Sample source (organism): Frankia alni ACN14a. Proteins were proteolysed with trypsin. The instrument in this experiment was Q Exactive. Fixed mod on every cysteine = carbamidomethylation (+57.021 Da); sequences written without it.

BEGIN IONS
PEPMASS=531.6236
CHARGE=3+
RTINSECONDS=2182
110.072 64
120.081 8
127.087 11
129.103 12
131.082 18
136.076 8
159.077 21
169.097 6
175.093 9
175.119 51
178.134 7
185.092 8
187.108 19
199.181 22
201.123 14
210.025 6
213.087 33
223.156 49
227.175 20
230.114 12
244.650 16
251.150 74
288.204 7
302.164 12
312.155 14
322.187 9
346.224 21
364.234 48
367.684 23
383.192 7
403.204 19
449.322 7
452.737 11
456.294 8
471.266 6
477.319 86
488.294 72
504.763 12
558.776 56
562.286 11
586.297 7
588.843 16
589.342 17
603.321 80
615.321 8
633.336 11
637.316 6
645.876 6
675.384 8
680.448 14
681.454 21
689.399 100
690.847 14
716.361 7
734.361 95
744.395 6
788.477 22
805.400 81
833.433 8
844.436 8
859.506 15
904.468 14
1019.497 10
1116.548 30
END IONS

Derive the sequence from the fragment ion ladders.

The 3+ precursor ion, m/z 531.6236, has neutral mass 1591.849 Da.

The y ladder begins at 19.018 (water plus a proton) and is read from the C-terminus:
y1 175.119: +156.101 = R
y? 488.294: +313.175 = a gap of unknown composition
y? 603.321: +115.027 = D
y? 734.361: +131.040 = M
y? 805.400: +71.039 = A
y? 904.468: +99.068 = V
y? 1019.497: +115.029 = D
y? 1116.548: +97.051 = P
Step from the last y ion to MH+: 476.31 = a gap of unknown composition

b ions read from the N-terminal end; the starting point is a proton (1.007):
b2 251.150: +250.143 = a gap that may be H + L/I (this step gives no order)
b3 364.234: +113.084 = L/I
b4 477.319: +113.085 = L/I
b6 689.399: +212.080 = a gap that may be D + P (this step gives no order)
b8 859.506: +170.107 = a gap that may be A + V, or G + L/I (this step gives no order)

That gives {250.143}LLPDVAMD{313.175}R; these steps do not settle the rest. Mass does not tell L from I, so L stands for either.

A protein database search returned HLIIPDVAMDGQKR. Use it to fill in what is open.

250.143 Da is HL, whose residues add up to 250.143.
313.175 Da is GQK, whose residues add up to 313.175.
Peptide mass: 1591.850 Da (calculated).

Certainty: 0.99
Fragment assignments: 175.12 (y1); 488.29 (y4); 244.65 (y4^2+); 603.32 (y5); 302.16 (y5^2+); 734.36 (y6); 367.68 (y6^2+); 805.40 (y7); 403.20 (y7^2+); 904.47 (y8); 452.74 (y8^2+); 1019.50 (y9); 1116.55 (y10); 558.78 (y10^2+); 615.32 (y11^2+); 251.15 (b2); 364.23 (b3); 477.32 (b4); 689.40 (b6); 859.51 (b8); 471.27 (y4-NH3); 586.30 (y5-NH3); 346.22 (b3-H2O); 637.32 (b12-NH3^2+); 223.16 (a2); 449.32 (a4); 185.09 (int PD-CO); 199.18 (int LI-CO); 213.09 (int PD); 227.18 (int LI); 312.16 (int PDV); 383.19 (int PDVA); 110.07 (imm. H)